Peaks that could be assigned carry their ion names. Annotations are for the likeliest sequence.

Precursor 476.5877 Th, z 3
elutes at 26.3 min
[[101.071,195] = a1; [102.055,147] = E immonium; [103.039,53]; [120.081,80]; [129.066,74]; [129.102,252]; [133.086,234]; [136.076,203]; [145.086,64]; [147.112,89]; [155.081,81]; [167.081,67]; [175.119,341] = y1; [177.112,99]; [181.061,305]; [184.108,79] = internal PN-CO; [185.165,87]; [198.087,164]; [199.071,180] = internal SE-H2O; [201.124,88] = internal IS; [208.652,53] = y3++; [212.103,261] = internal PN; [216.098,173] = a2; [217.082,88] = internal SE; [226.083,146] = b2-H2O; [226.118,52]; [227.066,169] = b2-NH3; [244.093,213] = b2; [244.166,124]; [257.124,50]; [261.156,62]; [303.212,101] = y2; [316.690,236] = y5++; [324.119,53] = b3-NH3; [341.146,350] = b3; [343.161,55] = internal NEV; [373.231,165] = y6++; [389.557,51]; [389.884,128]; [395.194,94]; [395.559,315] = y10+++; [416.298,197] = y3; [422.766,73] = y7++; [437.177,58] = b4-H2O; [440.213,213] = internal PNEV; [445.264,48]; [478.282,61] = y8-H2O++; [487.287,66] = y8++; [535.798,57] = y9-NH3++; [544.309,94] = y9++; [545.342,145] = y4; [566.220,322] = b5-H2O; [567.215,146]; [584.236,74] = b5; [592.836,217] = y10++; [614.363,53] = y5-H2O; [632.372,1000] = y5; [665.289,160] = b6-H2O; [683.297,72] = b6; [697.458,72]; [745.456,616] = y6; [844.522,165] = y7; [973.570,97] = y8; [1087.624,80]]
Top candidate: QDPNEVISEIKR
Confidence: 0.99
PTMs: none
Chemical formula: C60H102N18O22
Monoisotopic mass: 1426.7416 Da
Error: -0.2 ppm
Matched intensity: 72%
Backbone bonds with an ion: 10 of 11

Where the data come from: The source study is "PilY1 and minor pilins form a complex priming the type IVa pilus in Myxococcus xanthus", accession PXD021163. The analysed material came from Myxococcus xanthus DK 1622. The sample: strain: DK1622 derivative. The protease used was trypsin. The data come from Q Exactive.